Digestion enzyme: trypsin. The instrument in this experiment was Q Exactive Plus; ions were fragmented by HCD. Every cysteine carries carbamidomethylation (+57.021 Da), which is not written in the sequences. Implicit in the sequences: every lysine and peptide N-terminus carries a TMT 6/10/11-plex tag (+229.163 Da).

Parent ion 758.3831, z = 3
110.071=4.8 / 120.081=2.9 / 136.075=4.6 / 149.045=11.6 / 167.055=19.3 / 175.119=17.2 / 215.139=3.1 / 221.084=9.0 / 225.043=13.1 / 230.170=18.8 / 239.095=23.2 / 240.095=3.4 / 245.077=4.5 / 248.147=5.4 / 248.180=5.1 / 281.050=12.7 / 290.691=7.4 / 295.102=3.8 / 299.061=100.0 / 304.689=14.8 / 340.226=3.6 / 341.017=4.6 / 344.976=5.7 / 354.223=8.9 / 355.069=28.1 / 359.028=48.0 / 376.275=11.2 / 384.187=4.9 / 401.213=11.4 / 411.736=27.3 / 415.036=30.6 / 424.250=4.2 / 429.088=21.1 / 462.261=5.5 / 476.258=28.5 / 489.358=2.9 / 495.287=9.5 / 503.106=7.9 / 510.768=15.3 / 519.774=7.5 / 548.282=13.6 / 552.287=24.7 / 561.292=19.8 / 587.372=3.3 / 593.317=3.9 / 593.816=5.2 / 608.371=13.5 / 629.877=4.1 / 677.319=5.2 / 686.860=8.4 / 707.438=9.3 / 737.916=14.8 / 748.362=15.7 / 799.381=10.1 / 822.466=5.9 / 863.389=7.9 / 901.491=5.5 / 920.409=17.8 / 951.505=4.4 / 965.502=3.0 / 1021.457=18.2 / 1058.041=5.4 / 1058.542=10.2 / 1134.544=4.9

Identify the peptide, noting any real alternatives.
GHALVDESTLTGN[Deamidated]AEFPER
Match probability: 0.99

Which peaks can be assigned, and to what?
175.119 (y1); 401.213 (y3); 548.282 (y4); 677.319 (y5); 748.362 (y6); 863.389 (y7); 920.409 (y8); 1021.457 (y9); 1134.544 (y10); 424.250 (b2); 495.287 (b3); 248.147 (b3(2+)); 608.371 (b4); 304.689 (b4(2+)); 707.438 (b5); 354.223 (b5(2+)); 822.466 (b6); 411.736 (b6(2+)); 951.505 (b7); 476.258 (b7(2+)); 519.774 (b8(2+)); 384.187 (y3-NH3); 510.768 (b8-H2O(2+)); 561.292 (b9-H2O(2+)); 110.071 (H immonium); 120.081 (F immonium); 230.170 (whole tag)

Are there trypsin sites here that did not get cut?
No missed cleavages.

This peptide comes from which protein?
P-type Zn(2+) transporter (DQK91_01210, A0A6P1ZMR0), residues 270 to 288; number of other genes with the same peptide: 1.